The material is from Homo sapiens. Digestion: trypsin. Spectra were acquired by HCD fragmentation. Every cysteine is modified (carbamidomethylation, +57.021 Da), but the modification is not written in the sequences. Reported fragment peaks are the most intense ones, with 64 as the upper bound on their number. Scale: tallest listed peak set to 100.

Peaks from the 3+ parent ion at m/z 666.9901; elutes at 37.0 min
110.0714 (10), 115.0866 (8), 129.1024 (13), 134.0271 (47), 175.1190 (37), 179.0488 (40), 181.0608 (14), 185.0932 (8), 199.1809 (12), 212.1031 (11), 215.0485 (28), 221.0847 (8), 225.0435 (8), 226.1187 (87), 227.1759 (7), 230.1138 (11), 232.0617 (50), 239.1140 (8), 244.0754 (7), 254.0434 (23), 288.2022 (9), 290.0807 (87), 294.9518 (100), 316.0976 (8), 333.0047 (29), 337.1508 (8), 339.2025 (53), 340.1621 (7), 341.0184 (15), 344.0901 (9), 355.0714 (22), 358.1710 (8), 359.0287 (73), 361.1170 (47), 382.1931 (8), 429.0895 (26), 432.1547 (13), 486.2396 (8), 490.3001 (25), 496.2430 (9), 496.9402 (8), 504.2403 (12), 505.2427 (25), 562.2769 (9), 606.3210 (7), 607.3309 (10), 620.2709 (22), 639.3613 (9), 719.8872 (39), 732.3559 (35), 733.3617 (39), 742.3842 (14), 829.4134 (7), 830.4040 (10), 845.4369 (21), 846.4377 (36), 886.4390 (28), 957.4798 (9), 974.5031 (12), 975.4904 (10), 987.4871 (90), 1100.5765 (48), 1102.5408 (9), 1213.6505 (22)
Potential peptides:
  CQ[Deamidated]AAEPQIITGSHDTTIR (confident)
PTMs: deamidation on Q2; Molecular formula: C82H135N25O31S; Calculated mass: 1997.9477 Da; Mass error: +0.4 ppm; Bonds covered: 13 of 17; Protein match: Pleiotropic regulator 1 (PLRG1, O43660)
Ion assignments: y9 987.4871, b2 290.0807, internal PQI 339.2025, y10 1100.5765, b3 361.1170, y13 2+ 719.8872, y1 175.1190, y16-H2O 2+ 846.4377, y8 886.4390, y4 490.3001, y11 1213.6505, y6 742.3842, b4 432.1547, y11 2+ 607.3309, Imm-H 110.0714, b3-NH3 344.0901, y2 288.2022, y7 829.4134